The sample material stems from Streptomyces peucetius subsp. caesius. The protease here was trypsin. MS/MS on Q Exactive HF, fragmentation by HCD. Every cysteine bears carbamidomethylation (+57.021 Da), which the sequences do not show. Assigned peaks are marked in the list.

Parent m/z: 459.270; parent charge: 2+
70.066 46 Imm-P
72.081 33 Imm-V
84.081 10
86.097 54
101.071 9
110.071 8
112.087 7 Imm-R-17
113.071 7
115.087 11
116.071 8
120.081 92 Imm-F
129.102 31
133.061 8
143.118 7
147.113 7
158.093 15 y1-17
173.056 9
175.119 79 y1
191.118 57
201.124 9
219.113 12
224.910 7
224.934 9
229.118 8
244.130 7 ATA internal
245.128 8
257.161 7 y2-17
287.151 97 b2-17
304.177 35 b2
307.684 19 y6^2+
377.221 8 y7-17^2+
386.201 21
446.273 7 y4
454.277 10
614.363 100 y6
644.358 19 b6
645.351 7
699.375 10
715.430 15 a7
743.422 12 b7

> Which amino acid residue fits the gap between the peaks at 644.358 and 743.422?
The spacing comes out at 99.064. That corresponds to valine (V), residue mass 99.068.

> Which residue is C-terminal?
R (arginine).

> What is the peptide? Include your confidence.
FRPATAVR
Certainty: 98%